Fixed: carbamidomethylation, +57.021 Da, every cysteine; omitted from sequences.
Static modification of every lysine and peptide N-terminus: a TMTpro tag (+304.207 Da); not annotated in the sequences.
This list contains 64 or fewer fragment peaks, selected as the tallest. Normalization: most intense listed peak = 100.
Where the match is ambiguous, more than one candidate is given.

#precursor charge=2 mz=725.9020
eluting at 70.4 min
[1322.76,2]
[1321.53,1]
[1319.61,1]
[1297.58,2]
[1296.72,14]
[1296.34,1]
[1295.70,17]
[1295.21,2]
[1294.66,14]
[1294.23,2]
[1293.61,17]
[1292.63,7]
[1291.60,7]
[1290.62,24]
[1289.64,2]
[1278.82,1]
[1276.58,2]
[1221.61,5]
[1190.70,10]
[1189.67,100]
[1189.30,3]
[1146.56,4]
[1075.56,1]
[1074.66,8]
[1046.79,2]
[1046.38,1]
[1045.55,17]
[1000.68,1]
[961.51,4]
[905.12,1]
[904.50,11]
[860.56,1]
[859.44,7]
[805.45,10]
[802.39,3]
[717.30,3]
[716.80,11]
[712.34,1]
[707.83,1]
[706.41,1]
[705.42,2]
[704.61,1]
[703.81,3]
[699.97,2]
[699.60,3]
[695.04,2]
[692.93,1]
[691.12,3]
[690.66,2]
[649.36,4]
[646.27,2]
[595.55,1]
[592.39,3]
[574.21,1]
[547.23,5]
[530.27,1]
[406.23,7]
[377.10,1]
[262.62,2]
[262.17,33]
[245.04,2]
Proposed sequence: TWGGVVGIDSR - secure, 99%
Calculated monoisotopic mass: 1449.7901 Da | Error: -0.4 ppm | Intensity explained: 59% | Taxon: Streptomyces formicae | Precursor neutral mass: 1449.789 Da | Residues the ladder does not order: G4-V5
Matched peaks:
| m/z | ion |
|---|---|
| 245.04 | y2-NH3 |
| 262.17 | y2 |
| 406.23 | b1 |
| 547.23 | y5 |
| 592.39 | b2 |
| 649.36 | b3 |
| 716.80 | parent-H2O(2+) |
| 802.39 | y8 |
| 805.45 | b5 |
| 859.44 | y9 |
| 860.56 | y9 M+1 |
| 904.50 | b6 |
| 961.51 | b7 |
| 1045.55 | y10 |
| 1046.38 | y10 M+1 |
| 1074.66 | b8 |
| 1075.56 | b8 M+1 |
| 1189.67 | b9 |
| 1190.70 | b9 M+1 |
| 1276.58 | b10 |

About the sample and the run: Origin (species): Streptomyces formicae. Experimental condition: material: whole-cell biomass; medium: SFM agar; time: 5 days growth. Enzyme used for proteolysis: trypsin. Tandem mass spectra were obtained on Orbitrap Eclipse by means of CID fragmentation. Fragment tolerance: 0.5 m/z.